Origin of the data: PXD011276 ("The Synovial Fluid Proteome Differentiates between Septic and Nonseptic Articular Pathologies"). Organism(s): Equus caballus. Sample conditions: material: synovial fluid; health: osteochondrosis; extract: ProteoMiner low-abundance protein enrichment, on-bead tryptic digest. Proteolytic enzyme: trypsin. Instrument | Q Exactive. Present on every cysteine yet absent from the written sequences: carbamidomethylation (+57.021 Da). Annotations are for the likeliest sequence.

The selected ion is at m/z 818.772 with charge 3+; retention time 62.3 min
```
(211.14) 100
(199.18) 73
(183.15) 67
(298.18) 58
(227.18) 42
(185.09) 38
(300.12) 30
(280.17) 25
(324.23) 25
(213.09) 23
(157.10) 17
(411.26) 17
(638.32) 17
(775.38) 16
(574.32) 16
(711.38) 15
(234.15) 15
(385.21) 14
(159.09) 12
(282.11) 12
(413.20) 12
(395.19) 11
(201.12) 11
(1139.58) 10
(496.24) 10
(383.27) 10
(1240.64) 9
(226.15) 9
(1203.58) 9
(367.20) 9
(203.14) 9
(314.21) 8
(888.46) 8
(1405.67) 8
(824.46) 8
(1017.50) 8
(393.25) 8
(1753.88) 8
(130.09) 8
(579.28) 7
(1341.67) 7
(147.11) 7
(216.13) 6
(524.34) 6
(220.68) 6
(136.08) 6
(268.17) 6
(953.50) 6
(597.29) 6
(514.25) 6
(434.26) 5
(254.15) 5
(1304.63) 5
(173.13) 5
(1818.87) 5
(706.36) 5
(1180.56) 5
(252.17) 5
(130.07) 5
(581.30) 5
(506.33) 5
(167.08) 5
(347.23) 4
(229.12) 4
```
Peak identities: {"y_1-NH3+": 130.09, "y_1+": 147.11, "imm. W": 159.09, "a_2+": 199.18, "y_2-H2O+": 216.13, "b_2+": 227.18, "y_2+": 234.15, "internal LSP-H2O": 280.17, "internal PDS-H2O": 282.11, "internal LSP": 298.18, "internal PDS": 300.12, "b_3+": 314.21, "internal PLL": 324.23, "y_3+": 347.23, "a_4+": 383.27, "b_4-H2O+": 393.25, "b_4+": 411.26, "internal LPDS": 413.20, "y_4+": 434.26, "b_5-H2O+": 506.33, "internal PDSLT": 514.25, "b_5+": 524.34, "y_6-CH4SO+": 574.32, "y_5+": 581.30, "y_6+": 638.32, "y_7-CH4SO+": 711.38, "y_7+": 775.38, "y_8-CH4SO+": 824.46, "y_8+": 888.46, "y_9-CH4SO+": 953.50, "y_9+": 1017.50, "y_10-CH4SO+": 1139.58, "y_10+": 1203.58, "y_11-CH4SO+": 1240.64, "y_11+": 1304.63, "y_12-CH4SO+": 1341.67, "y_12+": 1405.67, "y_16-CH4SO+": 1753.88}
Interpretation: LLSPLLPDSLTTWEIHGM[+15.9949]SLSK
Conf.: very high, 99%
Modified residues: oxidation on M18
Elemental formula: C111H180N26O34S
Monoisotopic mass: 2453.2876 Da
Share of listed intensity explained: 58%
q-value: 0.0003
Protein's organism: Equus caballus
Neutral mass: 2453.294 Da
Residues whose order the peaks leave open: L6-L10